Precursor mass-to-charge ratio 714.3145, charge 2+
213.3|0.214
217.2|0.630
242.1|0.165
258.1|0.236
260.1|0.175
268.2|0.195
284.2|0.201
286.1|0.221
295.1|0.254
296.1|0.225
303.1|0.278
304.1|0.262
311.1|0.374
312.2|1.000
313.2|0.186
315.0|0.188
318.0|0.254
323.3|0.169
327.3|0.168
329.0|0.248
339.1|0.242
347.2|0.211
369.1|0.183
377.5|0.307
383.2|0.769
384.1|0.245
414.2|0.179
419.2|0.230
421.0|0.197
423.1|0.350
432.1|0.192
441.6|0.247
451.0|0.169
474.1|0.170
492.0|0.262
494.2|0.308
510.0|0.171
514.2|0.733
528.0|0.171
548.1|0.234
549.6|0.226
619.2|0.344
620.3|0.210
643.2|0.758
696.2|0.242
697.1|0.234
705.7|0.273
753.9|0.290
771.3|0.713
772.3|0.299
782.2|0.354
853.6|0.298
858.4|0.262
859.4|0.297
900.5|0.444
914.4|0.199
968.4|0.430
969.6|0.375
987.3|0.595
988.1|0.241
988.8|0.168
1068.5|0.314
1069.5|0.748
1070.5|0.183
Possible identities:
- [Gln->pyro-Glu]-QLSESEQEMAHR (0.99)
Molecular formula: C57H90N18O23S
Calculated mass: 1426.6147 Da
Matched intensity: 36%
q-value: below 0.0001
Organism: Bacillus subtilis
Observed mass: 1426.614 Da
Fragment ions: 383.2 is y3, 514.2 is y4, 643.2 is y5, 771.3 is y6, 900.5 is y7, 987.3 is y8, 494.2 is y8^2, 528.0 is b5, 914.4 is b8, 423.1 is b4-H2O, 284.2 is a3, 295.1 is b3-NH3 or y2-NH3, 312.2 is y2 or b3, 384.1 is y3+i, 772.3 is y6+i

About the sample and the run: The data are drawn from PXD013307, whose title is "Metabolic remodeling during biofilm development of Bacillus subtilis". Material from Bacillus subtilis subsp. subtilis NCIB 3610 = ATCC 6051 = DSM 10 was analysed. Experimental condition: strain: NCIB 3610; material: pellicle biofilm cells; time: 28 h. Enzyme: trypsin. These are HCD spectra. Fragment m/z values are accurate only to about 0.5.